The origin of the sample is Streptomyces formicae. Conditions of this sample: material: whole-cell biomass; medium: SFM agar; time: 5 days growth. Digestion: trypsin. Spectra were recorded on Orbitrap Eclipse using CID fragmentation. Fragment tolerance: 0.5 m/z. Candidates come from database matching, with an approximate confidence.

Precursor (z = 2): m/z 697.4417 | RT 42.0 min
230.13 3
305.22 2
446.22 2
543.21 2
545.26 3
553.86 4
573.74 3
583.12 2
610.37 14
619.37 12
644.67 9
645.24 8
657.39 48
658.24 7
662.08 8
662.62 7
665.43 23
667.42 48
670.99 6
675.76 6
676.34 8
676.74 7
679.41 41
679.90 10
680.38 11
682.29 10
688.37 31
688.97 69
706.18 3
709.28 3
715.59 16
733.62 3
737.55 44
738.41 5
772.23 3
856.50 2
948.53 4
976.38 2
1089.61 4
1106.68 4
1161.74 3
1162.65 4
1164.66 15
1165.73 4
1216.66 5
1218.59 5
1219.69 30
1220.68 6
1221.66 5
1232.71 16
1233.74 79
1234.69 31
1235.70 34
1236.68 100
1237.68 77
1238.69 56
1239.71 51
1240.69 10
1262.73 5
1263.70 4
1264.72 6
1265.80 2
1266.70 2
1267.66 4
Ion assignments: 657.39: y_6, 737.55: b_1, 688.37: parent-H2O++, 1219.69: b_6, 610.37: b_6++, 658.24: y_6 M+1, 1220.68: b_6 M+1, 738.41: b_1 M+1, 1089.61: b_5-NH3, 948.53: b_3, 1106.68: b_5, 446.22: y_4, 543.21: y_5-NH3
What it could be:
- (+304.21)-K(+304.21)PNSALR: strong, 95%
Modifications: a TMTpro tag on the N-terminus and a TMTpro tag on K1
Chemical formula: C49[13C]14H110N14[15N]4O16
Theoretical neutral mass: 1392.8698 Da
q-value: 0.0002
Source protein: Small ribosomal subunit protein uS12 (rpsL, A0A291QE12)
Protein positions: 44-50
Precursor neutral mass: 1392.869 Da